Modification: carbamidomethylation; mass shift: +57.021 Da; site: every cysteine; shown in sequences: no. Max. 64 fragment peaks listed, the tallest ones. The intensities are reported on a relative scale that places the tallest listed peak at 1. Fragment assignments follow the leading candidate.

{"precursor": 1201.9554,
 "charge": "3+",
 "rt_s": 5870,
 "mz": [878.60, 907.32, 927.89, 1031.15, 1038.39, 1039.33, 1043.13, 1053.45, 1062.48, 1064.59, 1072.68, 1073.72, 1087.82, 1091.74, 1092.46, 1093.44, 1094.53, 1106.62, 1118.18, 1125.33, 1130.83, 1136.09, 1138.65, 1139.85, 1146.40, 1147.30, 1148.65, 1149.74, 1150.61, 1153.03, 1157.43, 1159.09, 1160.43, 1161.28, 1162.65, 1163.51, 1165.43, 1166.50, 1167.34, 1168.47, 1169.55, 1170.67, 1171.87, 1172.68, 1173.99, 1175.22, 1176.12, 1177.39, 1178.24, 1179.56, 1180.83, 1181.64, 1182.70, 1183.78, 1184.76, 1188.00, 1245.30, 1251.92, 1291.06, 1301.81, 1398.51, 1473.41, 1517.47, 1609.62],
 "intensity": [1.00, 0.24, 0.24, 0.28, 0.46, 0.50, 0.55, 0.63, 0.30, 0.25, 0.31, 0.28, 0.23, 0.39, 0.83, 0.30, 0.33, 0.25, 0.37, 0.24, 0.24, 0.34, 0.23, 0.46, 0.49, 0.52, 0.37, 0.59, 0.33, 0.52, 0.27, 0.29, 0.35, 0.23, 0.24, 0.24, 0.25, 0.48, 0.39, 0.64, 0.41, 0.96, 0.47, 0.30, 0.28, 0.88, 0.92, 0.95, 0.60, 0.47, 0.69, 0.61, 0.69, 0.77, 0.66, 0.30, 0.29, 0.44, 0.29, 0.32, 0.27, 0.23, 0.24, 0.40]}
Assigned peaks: no assignments
Peptide matches: unknown
Precursor neutral mass: 3602.844 Da

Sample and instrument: The proteins underwent trypsin digestion. Dissociation method: CID. Low-resolution MS/MS; allow 0.5 m/z on fragment masses.